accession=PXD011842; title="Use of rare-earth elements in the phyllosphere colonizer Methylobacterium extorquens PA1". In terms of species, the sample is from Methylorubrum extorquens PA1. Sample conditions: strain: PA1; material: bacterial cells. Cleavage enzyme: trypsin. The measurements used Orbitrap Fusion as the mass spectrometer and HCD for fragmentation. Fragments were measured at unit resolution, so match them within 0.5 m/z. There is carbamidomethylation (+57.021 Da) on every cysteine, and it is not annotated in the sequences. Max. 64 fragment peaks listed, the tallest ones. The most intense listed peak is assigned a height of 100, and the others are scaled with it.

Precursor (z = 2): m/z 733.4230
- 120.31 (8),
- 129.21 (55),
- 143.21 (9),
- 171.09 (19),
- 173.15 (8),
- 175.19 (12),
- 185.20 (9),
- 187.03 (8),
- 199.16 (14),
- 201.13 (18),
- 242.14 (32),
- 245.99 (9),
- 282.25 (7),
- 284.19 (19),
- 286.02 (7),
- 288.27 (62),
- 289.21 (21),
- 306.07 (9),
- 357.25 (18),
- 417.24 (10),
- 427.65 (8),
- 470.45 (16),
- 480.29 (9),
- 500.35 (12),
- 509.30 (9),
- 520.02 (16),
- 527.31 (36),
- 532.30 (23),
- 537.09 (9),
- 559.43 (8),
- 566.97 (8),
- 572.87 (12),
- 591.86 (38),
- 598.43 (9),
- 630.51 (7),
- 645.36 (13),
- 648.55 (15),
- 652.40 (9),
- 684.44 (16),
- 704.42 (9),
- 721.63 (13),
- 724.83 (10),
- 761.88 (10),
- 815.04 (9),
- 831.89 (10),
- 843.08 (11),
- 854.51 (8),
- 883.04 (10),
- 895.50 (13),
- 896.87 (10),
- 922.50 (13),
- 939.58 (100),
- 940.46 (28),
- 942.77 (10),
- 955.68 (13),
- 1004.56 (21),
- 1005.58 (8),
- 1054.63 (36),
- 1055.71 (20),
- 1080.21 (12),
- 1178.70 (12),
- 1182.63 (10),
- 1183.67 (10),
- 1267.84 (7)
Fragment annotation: 939.58 = y_9; 288.27 = y_2; 591.86 = y_11++; 1054.63 = y_10; 527.31 = b_5; 940.46 = y_9 isotope; 532.30 = b_11++; 1055.71 = y_10 isotope; 284.19 = b_3; 171.09 = b_2; 684.44 = y_6; 470.45 = y_9++; 648.55 = y_12++; 895.50 = b_9; 922.50 = y_9-NH3; 175.19 = y_1; 500.35 = y_4; 1178.70 = b_12; 1182.63 = y_11; 143.21 = a_2; 509.30 = b_5-H2O
Likeliest peptide: AVLKDPSALAPDIR
Reliability: very high
Modified residues: none
Chemical formula: C65H112N18O20
Calculated mass: 1464.8300 Da
Bonds covered: 10 of 13
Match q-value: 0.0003
Measured neutral mass: 1464.831 Da
Order not shown by the fragments: A1-V2, P6-A8